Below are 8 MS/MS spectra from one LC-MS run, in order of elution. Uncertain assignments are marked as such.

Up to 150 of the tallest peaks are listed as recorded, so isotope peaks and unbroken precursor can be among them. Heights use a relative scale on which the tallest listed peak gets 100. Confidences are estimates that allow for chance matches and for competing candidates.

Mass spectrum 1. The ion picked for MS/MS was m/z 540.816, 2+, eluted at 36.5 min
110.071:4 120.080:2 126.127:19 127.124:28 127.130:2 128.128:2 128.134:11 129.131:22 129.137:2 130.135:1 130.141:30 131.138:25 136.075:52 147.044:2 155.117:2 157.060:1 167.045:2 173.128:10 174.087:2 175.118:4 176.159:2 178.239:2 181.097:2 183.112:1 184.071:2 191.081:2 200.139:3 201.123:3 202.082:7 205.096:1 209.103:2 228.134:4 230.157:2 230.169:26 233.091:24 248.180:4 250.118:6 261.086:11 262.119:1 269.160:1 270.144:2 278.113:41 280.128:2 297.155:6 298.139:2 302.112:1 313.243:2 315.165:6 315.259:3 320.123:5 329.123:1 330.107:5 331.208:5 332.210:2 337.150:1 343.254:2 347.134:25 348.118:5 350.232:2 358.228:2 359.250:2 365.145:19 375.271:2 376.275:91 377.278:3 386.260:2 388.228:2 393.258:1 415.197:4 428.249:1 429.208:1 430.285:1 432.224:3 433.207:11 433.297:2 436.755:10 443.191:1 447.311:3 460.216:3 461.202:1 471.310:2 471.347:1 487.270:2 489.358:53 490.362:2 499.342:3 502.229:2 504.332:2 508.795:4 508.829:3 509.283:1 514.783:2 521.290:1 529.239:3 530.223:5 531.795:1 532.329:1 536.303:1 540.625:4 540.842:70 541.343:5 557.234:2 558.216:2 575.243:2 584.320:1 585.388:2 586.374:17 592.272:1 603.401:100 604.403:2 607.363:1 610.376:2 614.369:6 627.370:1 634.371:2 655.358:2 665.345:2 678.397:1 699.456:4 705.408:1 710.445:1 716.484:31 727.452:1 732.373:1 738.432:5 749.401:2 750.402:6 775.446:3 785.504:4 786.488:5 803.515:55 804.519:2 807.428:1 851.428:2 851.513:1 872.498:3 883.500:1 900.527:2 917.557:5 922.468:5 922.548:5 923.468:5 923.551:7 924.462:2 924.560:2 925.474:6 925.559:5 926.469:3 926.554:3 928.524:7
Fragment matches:
376.275 y1
489.358 y2
603.401 y3
716.484 y4
803.515 y5
917.557 y6
278.113 b2
365.145 b3
592.272 b5
359.250 y1-NH3
471.347 y2-H2O
585.388 y3-H2O
586.374 y3-NH3
699.456 y4-NH3
350.232 y4-NH3²⁺
785.504 y5-H2O
786.488 y5-NH3
393.258 y5-H2O²⁺
900.527 y6-NH3
261.086 b2-NH3
347.134 b3-H2O
348.118 b3-NH3
460.216 b4-H2O
461.202 b4-NH3
575.243 b5-NH3
250.118 a2
337.150 a3
173.128 SL-CO internal
174.087 NS-CO internal
183.112 SL-H2O internal
184.071 NS-H2O internal
200.139 LN-CO internal
201.123 SL internal
202.082 NS internal
228.134 LN internal
297.155 NSL-H2O internal
315.165 NSL internal
428.249 SLNL internal
429.208 NSLN internal
136.075 immonium Y
230.169 intact tag
126.127 tag reporter
127.124 tag reporter
127.130 tag reporter
128.128 tag reporter
128.134 tag reporter
129.131 tag reporter
129.137 tag reporter
130.135 tag reporter
130.141 tag reporter
131.138 tag reporter
377.278 y1 iso1
490.362 y2 iso1
604.403 y3 iso1
804.519 y5 iso1
Likeliest peptide: YNSLNLK[TMT6plex]
Est. probability: 99%

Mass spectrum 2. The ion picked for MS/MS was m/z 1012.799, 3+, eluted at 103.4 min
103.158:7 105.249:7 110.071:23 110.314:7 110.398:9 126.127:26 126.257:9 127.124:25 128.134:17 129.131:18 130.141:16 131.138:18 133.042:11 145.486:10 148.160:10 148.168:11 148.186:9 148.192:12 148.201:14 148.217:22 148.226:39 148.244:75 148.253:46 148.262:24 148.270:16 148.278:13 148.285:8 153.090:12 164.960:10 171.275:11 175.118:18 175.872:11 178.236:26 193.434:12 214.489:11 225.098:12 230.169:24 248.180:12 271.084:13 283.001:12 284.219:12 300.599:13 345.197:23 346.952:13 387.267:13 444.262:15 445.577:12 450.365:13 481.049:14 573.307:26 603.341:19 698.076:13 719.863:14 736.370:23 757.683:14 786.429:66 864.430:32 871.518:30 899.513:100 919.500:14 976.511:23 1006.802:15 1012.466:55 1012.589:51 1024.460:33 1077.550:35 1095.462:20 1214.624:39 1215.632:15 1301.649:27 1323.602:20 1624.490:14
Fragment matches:
175.118 y1
387.267 y3
603.341 y5
976.511 y8
1077.550 y9
1214.624 y10
1301.649 y11
719.863 y12²⁺
345.197 b1
444.262 b2
573.307 b3
736.370 b4
864.430 b5
1024.460 b6
1323.602 b9
1006.802 p-NH3³⁺
1012.466 p³⁺
110.071 immonium H
133.042 immonium C(cam)
230.169 intact tag
126.127 tag reporter
127.124 tag reporter
128.134 tag reporter
129.131 tag reporter
130.141 tag reporter
131.138 tag reporter
1215.632 y10 iso1
Likeliest peptide: [TMT6plex]-DVEYQC[Carbamidomethyl]IADNC[Carbamidomethyl]HSHTEMISEVLR as its M+1 isotope
Est. probability: 95%

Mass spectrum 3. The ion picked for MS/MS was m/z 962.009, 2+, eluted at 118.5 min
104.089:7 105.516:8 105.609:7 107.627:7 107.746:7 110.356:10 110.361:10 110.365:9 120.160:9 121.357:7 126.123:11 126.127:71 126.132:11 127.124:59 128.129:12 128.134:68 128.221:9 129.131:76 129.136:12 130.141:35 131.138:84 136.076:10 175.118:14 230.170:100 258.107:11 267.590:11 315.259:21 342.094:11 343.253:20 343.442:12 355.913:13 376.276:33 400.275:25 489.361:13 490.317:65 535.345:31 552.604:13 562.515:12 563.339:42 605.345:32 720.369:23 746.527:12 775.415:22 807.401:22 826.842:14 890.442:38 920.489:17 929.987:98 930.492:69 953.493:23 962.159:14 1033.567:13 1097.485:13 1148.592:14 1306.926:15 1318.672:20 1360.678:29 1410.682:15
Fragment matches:
376.276 y1
490.317 y2
605.345 y3
720.369 y4
807.401 y5
920.489 y6
1033.567 y7
1148.592 y8
1360.678 y10
343.253 b1
400.275 b2
563.339 b3
775.415 b5
890.442 b6
1318.672 b10
315.259 a1
535.345 a3
953.493 p-NH3²⁺
136.076 immonium Y
230.170 intact tag
126.123 tag reporter
126.127 tag reporter
126.132 tag reporter
127.124 tag reporter
128.129 tag reporter
128.134 tag reporter
129.131 tag reporter
129.136 tag reporter
130.141 tag reporter
131.138 tag reporter
Likeliest peptide: [TMT6plex]-IGYPDDIISN[Deamidated]DNK[TMT6plex]
Est. probability: 99%

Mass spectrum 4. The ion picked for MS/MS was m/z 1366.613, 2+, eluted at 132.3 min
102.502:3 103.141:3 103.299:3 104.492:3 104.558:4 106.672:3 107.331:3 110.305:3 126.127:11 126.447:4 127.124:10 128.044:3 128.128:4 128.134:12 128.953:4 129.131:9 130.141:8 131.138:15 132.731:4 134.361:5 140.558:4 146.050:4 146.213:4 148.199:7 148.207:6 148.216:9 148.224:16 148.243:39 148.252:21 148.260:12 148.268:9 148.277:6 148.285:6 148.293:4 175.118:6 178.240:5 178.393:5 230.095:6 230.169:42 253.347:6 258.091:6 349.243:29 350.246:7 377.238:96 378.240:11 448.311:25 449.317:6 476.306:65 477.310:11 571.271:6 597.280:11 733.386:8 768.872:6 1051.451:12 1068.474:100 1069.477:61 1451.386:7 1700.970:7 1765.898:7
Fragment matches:
175.118 y1
597.280 y4
1068.474 y9
377.238 b1
476.306 b2
733.386 b4
1051.451 y9-NH3
349.243 a1
448.311 a2
230.095 PC[Carbamidomethyl]-CO internal
258.091 PC[Carbamidomethyl] internal
571.271 PSTGEV internal
230.169 intact tag
126.127 tag reporter
127.124 tag reporter
128.128 tag reporter
128.134 tag reporter
129.131 tag reporter
130.141 tag reporter
131.138 tag reporter
350.246 a1 iso1
378.240 b1 iso1
449.317 a2 iso1
477.310 b2 iso1
1069.477 y9 iso1
Likeliest peptide: [TMT6plex]-FVPC[Carbamidomethyl]SSYIDSYDPSTGEVYC[Carbamidomethyl]R as its M+1 isotope
Est. probability: 85%

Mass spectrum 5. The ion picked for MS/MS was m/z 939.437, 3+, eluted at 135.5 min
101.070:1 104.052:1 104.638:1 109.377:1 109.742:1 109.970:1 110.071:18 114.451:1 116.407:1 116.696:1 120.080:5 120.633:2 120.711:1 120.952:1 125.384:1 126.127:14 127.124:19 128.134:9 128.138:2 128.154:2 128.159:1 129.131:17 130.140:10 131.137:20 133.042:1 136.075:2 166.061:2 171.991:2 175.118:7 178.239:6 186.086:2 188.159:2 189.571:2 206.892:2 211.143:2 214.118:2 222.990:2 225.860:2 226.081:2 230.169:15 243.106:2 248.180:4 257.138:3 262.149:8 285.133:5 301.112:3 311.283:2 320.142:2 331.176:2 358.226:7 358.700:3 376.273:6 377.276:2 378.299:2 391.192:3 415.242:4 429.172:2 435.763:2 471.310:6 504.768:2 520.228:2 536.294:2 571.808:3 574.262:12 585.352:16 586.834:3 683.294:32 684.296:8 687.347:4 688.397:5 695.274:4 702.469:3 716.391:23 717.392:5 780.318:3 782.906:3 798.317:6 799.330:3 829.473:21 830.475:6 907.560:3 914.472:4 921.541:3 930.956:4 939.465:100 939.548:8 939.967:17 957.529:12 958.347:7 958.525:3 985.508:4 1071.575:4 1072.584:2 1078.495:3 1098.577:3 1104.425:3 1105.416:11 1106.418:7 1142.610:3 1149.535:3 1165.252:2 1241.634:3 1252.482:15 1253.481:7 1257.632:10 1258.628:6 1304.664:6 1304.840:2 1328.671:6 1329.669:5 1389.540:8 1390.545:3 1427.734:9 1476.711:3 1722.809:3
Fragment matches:
175.118 y1
262.149 y2
391.192 y3
520.228 y4
683.294 y5
798.317 y6
958.347 y7
1105.416 y8
1252.482 y9
1389.540 y10
695.274 y10²⁺
780.318 y12²⁺
358.226 b1
471.310 b2
585.352 b3
716.391 b4
829.473 b5
957.529 b6
1071.575 b7
1142.610 b8
1257.632 b9
1328.671 b10
1427.734 b11
782.906 b12²⁺
688.397 a4
186.086 NA internal
243.106 QN internal
257.138 HF-CO internal
285.133 HF internal
301.112 NAD internal
429.172 QNAD internal
101.070 immonium Q
104.052 immonium M
110.071 immonium H
120.080 immonium F
133.042 immonium C(cam)
136.075 immonium Y
230.169 intact tag
126.127 tag reporter
127.124 tag reporter
128.134 tag reporter
128.138 tag reporter
129.131 tag reporter
130.140 tag reporter
131.137 tag reporter
684.296 y5 iso1
717.392 b4 iso1
830.475 b5 iso1
958.525 b6 iso1
1072.584 b7 iso1
1106.418 y8 iso1
1253.481 y9 iso1
1258.628 b9 iso1
1329.669 b10 iso1
1390.545 y10 iso1
Likeliest peptide: [TMT6plex]-QLNMIQNADAVHFFC[Carbamidomethyl]N[Deamidated]YEESR
Est. probability: 99%

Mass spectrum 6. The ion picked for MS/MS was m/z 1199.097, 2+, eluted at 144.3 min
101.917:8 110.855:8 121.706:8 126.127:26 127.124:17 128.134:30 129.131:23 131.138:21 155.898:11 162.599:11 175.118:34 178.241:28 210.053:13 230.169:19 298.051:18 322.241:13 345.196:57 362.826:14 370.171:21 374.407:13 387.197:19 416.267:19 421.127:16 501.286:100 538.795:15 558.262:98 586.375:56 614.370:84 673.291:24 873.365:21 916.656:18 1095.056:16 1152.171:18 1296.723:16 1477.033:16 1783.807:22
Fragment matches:
175.118 y1
387.197 y3
558.262 y5
673.291 y6
873.365 y8
1783.807 y16
345.196 b1
501.286 b3
614.370 b4
1296.723 b10
370.171 y3-NH3
416.267 a2
586.375 a4
230.169 intact tag
126.127 tag reporter
127.124 tag reporter
128.134 tag reporter
129.131 tag reporter
131.138 tag reporter
Likeliest peptide: [TMT6plex]-DVGLPLC[Carbamidomethyl]QALVEAEN[Deamidated]GNPDR
Est. probability: 90%

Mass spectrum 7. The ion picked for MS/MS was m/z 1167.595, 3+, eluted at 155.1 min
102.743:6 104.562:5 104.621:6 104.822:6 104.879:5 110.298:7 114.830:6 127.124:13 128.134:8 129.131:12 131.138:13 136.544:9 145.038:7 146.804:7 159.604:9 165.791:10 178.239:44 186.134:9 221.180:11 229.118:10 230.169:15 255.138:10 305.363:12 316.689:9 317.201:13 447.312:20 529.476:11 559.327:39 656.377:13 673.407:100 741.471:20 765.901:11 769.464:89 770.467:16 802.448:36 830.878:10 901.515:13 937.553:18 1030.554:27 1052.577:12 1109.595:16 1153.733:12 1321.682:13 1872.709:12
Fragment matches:
447.312 y2
673.407 y4
802.448 y5
901.515 y6
1030.554 y7
317.201 b1
559.327 b3
656.377 b4
769.464 b5
937.553 b7
1052.577 b8
1109.595 b9
1321.682 b11
741.471 a5
229.118 VE internal
230.169 intact tag
127.124 tag reporter
128.134 tag reporter
129.131 tag reporter
131.138 tag reporter
770.467 b5 iso1
Likeliest peptide: [TMT6plex]-SLEPLPAN[Deamidated]GPDFGALGEEAEFVEVEPEAK[TMT6plex]
Est. probability: 90%

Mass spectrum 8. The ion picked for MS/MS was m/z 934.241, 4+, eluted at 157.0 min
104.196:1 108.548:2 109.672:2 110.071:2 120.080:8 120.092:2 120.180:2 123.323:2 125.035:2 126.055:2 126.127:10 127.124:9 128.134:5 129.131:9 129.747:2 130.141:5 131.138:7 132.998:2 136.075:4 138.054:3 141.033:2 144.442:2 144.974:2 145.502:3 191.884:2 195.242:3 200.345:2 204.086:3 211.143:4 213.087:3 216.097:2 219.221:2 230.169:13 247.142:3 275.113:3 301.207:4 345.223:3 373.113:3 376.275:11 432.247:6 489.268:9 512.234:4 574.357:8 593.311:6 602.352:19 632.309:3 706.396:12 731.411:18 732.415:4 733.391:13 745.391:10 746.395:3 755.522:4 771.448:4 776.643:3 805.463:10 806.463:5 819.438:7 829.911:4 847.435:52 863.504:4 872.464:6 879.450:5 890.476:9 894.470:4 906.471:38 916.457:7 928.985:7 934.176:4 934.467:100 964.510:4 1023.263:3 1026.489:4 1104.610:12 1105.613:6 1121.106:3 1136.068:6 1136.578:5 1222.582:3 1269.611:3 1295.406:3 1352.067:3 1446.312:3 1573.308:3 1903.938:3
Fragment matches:
376.275 y1
731.411 y4
894.470 y5
1104.610 y7
301.207 b1
593.311 b3
706.396 b4
805.463 b5
512.234 PDLGE internal
136.075 immonium Y
230.169 intact tag
126.127 tag reporter
127.124 tag reporter
128.134 tag reporter
129.131 tag reporter
130.141 tag reporter
131.138 tag reporter
732.415 y4 iso1
806.463 b5 iso1
1105.613 y7 iso1
Likeliest peptide: [TMT6plex]-AYEIVC[Carbamidomethyl]QEGSNLNPDLGELVVVPLYPEEK[TMT6plex] as its M+1 isotope
Est. probability: 80%

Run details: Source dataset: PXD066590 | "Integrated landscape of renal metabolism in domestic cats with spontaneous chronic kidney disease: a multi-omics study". The sample under study is from Felis catus. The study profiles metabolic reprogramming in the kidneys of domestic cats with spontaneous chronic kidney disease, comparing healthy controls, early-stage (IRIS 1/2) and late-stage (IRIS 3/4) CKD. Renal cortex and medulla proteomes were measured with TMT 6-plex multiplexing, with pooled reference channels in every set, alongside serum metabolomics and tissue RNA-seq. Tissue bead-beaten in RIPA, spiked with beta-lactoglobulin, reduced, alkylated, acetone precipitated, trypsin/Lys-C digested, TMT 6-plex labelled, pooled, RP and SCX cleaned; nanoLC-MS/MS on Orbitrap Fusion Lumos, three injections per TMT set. Conditions of this sample: material: kidney cortex. Protein digestion was performed with trypsin. Measured on Orbitrap Fusion Lumos.